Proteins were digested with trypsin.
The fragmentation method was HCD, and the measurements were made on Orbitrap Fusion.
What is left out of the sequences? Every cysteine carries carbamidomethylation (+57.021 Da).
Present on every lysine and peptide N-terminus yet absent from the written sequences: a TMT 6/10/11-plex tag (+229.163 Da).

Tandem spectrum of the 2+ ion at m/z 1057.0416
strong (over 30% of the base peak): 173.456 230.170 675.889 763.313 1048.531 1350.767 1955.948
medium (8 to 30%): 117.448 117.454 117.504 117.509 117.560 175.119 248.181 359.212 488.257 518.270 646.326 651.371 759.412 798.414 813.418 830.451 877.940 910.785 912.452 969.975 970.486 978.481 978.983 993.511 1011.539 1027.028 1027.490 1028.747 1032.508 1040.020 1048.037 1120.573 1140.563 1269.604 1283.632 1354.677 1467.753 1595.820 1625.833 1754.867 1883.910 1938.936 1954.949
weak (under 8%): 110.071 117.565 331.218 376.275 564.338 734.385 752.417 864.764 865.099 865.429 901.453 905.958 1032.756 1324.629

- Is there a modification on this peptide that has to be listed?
  No, none to report.

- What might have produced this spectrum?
  EECDKYALQSQQR [0.99]

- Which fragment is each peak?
  175.119 y1; 518.270 y4; 646.326 y5; 759.412 y6; 830.451 y7; 993.511 y8; 1350.767 y9; 675.889 y9++; 1625.833 y11; 813.418 y11++; 1754.867 y12; 877.940 y12++; 359.212 b1; 488.257 b2; 763.313 b4; 1120.573 b5; 1283.632 b6; 1354.677 b7; 1467.753 b8; 734.385 b8++; 1595.820 b9; 798.414 b9++; 905.958 b11++; 1938.936 b12; 969.975 b12++; 331.218 a1; 1048.037 precursor-H2O++; 1048.531 precursor-NH3++; 230.170 whole tag

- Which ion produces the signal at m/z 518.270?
  m/z 518.270 is identified as y4, representing the last 4 residues (SQQR), charge 1+.

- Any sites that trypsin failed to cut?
  Yes, 1: after K5.

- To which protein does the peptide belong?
  3-ketoacyl-CoA thiolase, mitochondrial (ACAA2, P42765), residues 177 to 189.